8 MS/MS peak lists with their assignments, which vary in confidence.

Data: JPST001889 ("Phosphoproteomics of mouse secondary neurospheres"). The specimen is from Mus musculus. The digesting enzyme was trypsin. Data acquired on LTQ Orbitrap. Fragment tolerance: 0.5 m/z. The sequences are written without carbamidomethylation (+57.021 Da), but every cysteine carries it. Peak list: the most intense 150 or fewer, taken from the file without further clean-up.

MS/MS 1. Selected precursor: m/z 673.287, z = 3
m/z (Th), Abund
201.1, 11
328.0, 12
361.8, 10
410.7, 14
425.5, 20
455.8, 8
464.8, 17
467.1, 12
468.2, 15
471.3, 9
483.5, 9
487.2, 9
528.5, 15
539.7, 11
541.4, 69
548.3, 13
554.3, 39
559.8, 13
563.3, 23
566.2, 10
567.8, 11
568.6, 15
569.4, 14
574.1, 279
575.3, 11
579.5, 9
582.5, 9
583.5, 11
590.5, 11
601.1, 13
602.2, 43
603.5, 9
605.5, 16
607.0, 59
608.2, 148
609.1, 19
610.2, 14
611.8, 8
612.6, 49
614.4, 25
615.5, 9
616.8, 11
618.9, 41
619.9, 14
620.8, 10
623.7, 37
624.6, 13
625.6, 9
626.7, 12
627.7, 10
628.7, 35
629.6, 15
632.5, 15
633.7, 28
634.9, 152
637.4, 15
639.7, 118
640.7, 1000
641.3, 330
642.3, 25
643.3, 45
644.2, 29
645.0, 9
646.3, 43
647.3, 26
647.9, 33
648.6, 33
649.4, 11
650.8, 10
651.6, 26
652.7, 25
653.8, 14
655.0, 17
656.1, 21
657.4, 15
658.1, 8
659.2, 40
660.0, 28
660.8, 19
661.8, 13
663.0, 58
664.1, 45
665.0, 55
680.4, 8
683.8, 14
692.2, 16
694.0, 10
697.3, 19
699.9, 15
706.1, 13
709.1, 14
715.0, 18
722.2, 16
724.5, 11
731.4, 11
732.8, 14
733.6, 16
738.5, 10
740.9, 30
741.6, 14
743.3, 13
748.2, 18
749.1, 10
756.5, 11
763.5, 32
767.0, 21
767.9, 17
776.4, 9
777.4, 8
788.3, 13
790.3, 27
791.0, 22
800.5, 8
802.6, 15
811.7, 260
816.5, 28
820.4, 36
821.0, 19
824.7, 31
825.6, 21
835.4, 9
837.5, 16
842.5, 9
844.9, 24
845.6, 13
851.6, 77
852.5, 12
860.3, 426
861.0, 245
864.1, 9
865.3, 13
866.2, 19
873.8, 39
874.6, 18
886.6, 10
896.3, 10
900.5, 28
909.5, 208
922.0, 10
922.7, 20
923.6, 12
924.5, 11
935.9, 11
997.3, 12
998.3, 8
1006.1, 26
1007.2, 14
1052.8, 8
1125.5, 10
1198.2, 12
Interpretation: TVAS[Phospho]DLQKCDS[Phospho]VEHLR (confidence 0.99)
Assignments:
- 563.3: y9-H3PO4++
- 574.1: y14-H3PO4+++
- 612.6: y9++
- 639.7: y15+++
- 640.7: precursor-H3PO4+++
- 790.3: y12++
- 820.4: y6+
- 860.3: y14-H3PO4++
- 909.5: y14++

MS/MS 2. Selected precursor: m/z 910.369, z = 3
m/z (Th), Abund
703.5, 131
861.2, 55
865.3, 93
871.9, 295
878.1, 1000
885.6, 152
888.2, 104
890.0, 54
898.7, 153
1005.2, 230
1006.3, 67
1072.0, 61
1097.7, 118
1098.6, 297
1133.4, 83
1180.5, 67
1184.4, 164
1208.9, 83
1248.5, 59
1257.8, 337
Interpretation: NTFTAWSEEDS[Phospho]DYEIDDRDVNK (confidence 0.30); NTFTAWS[Phospho]EEDSDYEIDDRDVNK (confidence 0.30); NTFTAWSEEDSDY[Phospho]EIDDRDVNK (confidence 0.25)
Assignments (top candidate):
- 861.2: y7+
- 878.1: precursor-H3PO4+++
- 1005.2: y16++
- 1097.7: y17++
- 1133.4: y18++
- 1184.4: y19++
- 1257.8: y20++

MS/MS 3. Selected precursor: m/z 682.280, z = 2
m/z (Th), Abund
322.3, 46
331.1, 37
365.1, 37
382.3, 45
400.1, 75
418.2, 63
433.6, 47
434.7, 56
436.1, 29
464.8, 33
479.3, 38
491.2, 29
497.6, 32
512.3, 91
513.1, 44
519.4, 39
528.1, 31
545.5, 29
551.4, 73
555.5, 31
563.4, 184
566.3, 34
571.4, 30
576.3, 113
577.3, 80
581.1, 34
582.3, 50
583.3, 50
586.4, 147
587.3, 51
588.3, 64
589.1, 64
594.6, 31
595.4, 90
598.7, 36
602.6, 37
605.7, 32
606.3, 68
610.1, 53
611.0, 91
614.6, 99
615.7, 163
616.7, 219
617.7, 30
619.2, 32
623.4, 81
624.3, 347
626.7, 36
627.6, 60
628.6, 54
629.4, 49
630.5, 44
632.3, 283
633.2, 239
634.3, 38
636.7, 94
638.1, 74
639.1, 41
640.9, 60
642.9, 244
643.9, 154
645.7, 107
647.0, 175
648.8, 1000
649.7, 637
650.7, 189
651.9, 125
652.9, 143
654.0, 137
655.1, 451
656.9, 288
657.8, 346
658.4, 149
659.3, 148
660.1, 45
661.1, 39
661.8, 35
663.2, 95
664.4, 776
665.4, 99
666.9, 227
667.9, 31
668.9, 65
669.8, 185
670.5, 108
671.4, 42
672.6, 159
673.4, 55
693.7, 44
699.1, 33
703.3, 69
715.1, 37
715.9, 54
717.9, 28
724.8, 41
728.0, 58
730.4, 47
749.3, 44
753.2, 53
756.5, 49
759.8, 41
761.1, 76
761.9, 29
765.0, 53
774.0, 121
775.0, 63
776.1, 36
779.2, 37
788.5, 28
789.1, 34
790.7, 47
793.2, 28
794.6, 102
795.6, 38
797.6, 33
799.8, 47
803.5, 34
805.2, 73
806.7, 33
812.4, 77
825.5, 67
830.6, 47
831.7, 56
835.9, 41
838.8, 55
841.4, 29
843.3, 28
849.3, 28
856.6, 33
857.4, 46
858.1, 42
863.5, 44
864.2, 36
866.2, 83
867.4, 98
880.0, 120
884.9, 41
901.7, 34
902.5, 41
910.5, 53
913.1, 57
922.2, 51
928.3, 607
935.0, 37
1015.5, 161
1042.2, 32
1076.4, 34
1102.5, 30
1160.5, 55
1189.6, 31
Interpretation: SSSSSPTS[Phospho]PGSFR (confidence 0.90)
Assignments:
- 322.3: y2+
- 418.2: b5-H2O+
- 436.1: b5+
- 563.4: y5+
- 595.4: y11++
- 632.3: y6-H3PO4+
- 703.3: b8-H3PO4+
- 730.4: y6+
- 857.4: b10-H3PO4+
- 928.3: y8+
- 1015.5: y9+
- 1102.5: y10+

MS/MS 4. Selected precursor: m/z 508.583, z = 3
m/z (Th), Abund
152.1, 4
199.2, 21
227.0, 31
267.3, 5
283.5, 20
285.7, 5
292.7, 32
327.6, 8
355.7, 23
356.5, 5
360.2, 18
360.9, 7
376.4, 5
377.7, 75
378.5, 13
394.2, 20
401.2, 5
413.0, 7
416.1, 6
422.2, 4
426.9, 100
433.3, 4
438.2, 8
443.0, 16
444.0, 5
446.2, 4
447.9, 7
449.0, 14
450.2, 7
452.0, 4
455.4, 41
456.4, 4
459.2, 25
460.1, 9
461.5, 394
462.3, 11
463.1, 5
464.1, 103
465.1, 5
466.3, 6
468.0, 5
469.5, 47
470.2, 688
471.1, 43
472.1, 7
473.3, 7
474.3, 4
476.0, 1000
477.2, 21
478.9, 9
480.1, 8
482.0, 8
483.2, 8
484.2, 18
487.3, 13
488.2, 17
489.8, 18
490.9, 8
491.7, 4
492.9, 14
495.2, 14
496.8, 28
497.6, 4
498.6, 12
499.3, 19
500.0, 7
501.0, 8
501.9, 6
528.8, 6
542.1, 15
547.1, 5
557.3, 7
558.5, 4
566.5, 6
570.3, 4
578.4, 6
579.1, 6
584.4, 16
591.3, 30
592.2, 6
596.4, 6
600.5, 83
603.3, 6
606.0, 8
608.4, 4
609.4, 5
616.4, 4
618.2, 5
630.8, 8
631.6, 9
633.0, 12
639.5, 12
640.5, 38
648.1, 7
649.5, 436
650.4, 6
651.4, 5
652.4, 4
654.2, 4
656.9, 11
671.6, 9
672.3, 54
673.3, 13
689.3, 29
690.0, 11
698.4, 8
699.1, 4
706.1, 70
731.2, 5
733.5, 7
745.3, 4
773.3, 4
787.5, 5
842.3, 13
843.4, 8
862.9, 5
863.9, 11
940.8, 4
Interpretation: LLSKDDTS[Phospho]PPKDK (confidence 0.85); LLSKDDT[Phospho]SPPKDK (confidence 0.15)
Assignments (top candidate):
- 199.2: a2+
- 227.0: b2+
- 292.7: y5++
- 377.7: y7-H3PO4++
- 426.9: y7++
- 476.0: precursor-H3PO4+++
- 600.5: y11-H3PO4++
- 649.5: y11++
- 672.3: b6+
- 673.3: b6+ 13C
- 689.3: b12++
- 706.1: y12++

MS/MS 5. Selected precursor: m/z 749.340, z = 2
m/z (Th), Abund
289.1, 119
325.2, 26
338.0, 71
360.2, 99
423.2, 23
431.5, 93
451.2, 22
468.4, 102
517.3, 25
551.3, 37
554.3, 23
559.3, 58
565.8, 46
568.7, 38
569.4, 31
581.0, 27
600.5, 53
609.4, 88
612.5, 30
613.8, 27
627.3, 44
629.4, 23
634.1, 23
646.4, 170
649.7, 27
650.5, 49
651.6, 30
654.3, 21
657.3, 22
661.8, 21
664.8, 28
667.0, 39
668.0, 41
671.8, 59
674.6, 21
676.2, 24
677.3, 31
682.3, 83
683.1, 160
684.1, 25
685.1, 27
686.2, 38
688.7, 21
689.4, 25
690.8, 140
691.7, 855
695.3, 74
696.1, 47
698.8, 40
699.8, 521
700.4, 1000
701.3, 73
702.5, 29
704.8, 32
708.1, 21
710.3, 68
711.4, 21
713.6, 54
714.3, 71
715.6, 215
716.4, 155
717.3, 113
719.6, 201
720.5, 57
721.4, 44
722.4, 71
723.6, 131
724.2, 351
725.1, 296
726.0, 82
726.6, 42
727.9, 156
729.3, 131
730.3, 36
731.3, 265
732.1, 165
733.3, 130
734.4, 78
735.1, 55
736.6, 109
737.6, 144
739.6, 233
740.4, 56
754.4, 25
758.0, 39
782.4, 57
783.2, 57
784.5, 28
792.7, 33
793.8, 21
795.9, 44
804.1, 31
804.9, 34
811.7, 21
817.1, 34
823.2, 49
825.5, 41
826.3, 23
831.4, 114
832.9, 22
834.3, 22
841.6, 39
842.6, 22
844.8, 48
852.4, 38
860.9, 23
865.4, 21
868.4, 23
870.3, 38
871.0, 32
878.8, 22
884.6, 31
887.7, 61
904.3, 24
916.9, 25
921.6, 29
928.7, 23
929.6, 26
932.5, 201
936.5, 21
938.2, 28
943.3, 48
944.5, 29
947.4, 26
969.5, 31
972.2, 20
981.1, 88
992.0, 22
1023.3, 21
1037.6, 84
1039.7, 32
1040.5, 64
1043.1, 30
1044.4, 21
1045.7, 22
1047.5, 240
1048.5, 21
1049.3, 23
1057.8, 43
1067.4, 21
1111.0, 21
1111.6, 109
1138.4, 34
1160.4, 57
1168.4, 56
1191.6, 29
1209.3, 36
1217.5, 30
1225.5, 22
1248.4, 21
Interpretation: S[Phospho]LGLDTNASQAAGGR (confidence 0.99)
Assignments:
- 289.1: y3+
- 360.2: y4+
- 423.2: a4+
- 451.2: b4+
- 468.4: b5-H3PO4+
- 559.3: y6+
- 569.4: b6-H3PO4+
- 609.4: y13++
- 646.4: y7+
- 700.4: precursor-H3PO4++
- 717.3: y8+
- 754.4: b8-H3PO4+
- 831.4: y9+
- 834.3: b8-H2O+
- 852.4: b8+
- 932.5: y10+
- 969.5: b10-H3PO4+
- 1040.5: b11-H3PO4+
- 1047.5: y11+
- 1048.5: y11+ 13C
- 1067.4: b10+
- 1111.6: b12-H3PO4+
- 1225.5: b14-H3PO4+

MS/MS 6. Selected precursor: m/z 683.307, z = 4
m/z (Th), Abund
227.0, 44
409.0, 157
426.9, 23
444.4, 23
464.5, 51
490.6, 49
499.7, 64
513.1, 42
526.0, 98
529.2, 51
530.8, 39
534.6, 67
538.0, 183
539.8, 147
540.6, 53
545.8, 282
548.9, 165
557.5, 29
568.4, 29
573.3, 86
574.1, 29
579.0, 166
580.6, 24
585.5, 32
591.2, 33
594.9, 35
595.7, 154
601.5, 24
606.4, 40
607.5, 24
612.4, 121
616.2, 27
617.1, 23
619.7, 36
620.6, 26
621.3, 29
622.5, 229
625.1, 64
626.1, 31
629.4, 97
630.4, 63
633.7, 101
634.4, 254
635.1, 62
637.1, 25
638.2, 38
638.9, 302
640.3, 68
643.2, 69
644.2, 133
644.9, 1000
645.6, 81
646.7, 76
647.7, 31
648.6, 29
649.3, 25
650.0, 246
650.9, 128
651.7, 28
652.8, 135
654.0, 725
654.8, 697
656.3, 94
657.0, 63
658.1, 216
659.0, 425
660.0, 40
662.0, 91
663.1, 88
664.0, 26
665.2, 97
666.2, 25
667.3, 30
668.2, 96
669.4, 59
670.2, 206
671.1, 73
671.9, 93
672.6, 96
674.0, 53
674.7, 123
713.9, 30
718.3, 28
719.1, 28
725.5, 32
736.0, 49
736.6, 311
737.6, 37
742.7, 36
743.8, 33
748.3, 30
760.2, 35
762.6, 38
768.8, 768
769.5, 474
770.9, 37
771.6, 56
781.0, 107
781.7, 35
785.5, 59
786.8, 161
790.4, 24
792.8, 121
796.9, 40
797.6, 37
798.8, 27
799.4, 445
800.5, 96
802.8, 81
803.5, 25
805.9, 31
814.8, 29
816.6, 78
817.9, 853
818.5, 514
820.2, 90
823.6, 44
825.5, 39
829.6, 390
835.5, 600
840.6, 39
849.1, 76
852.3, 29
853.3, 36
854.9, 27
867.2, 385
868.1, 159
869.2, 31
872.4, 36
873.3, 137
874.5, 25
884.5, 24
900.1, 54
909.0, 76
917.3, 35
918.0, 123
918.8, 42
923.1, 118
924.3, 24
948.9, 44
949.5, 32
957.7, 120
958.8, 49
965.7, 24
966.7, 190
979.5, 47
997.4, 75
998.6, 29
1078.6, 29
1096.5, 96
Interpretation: LLKEGEEPTVYS[Phospho]DDEEPKDETAR (confidence 0.95); LLKEGEEPTVY[Phospho]SDDEEPKDETAR (confidence 0.05)
Assignments (top candidate):
- 409.0: y7++
- 538.0: y9++
- 545.8: y13+++
- 548.9: b10++
- 573.3: y5-H2O+
- 574.1: y5-H2O+ 13C
- 591.2: y5+
- 644.9: y16+++
- 652.8: y11++
- 659.0: precursor-H3PO4++++
- 670.2: b6+
- 671.1: b6+ 13C
- 736.6: y12++
- 768.8: y13-H3PO4++
- 792.8: y20+++
- 799.4: b7+
- 800.5: b7+ 13C
- 817.9: y13++
- 835.5: y21+++
- 867.2: y14++
- 873.3: y22+++
- 918.0: y15++
- 966.7: y16++
- 1096.5: b10+

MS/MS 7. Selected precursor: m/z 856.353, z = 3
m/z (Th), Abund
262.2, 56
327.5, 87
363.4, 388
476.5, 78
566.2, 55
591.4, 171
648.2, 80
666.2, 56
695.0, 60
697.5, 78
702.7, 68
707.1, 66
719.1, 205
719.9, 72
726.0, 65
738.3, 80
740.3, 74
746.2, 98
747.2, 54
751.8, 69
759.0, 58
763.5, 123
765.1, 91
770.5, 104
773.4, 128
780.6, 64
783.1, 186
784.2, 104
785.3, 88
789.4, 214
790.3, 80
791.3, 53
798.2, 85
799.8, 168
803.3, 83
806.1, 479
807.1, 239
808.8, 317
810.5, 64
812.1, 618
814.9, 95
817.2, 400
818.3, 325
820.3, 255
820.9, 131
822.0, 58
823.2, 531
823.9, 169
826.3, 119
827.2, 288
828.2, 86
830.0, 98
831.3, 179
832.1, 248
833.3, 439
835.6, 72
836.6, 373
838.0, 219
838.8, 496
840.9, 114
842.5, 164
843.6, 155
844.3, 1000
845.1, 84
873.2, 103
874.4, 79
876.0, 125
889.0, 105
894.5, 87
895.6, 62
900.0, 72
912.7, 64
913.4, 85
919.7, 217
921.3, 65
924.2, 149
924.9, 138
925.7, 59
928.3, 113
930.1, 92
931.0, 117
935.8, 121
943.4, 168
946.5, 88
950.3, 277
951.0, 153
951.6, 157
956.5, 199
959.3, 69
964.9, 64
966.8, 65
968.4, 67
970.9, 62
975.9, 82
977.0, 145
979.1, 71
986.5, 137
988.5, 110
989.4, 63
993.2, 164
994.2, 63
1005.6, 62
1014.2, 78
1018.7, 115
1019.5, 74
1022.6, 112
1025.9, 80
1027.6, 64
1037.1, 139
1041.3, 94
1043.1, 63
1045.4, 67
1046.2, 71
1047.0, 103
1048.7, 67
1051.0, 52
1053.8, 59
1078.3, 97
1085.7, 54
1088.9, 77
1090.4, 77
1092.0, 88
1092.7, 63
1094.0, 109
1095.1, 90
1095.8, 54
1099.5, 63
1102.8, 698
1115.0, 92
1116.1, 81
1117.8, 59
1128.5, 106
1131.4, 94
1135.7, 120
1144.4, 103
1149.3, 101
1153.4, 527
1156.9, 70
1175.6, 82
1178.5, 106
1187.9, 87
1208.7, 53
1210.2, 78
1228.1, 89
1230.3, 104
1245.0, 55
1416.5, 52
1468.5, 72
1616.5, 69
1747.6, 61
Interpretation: QATS[Phospho]PFACTADGEEAMTQDLTSR (confidence 0.75); QAT[Phospho]SPFACTADGEEAMTQDLTSR (confidence 0.10)
Assignments (top candidate):
- 719.1: y6+
- 765.1: b7-H2O+
- 773.4: b14++
- 783.1: b7+
- 784.2: b7+ 13C
- 799.8: b15-H2O++
- 808.8: b15++
- 820.3: y7+
- 823.9: precursor-H3PO4+++
- 876.0: b17-H3PO4++
- 924.9: b17++
- 928.3: y17++
- 943.4: b8+
- 1053.8: b20-H3PO4++
- 1094.0: b20-H2O++
- 1102.8: b20++
- 1144.4: b21-H2O++
- 1153.4: b21++
- 1187.9: b22-H2O++
- 1230.3: b11+
- 1416.5: b13+
- 1616.5: b15+
- 1747.6: b16+

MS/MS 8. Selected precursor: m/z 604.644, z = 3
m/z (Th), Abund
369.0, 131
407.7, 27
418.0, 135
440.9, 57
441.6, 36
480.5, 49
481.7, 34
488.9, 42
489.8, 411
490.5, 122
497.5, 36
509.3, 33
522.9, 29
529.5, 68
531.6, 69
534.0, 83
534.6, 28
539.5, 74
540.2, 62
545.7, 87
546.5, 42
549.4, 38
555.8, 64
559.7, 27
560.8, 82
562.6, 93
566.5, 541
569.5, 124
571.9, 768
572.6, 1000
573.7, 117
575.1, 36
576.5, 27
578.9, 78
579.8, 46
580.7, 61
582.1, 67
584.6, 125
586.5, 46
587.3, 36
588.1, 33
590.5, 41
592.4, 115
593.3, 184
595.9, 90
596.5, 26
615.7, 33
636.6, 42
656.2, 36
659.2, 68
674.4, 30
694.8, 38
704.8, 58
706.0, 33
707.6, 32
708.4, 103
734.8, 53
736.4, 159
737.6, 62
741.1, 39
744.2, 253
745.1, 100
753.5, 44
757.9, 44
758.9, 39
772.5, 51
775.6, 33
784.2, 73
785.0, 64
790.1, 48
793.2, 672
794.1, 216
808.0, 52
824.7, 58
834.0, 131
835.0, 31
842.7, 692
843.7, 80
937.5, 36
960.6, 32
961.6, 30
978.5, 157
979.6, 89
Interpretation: AGPGPAVAAAAAGGS[Phospho]LVPAAR (confidence 0.35)
Assignments:
- 418.0: b11++
- 489.8: y10++
- 560.8: y12++
- 571.9: precursor-H3PO4+++
- 584.6: b15-H2O++
- 793.2: y7+
- 842.7: y19++
- 978.5: y10+
- 979.6: y10+ 13C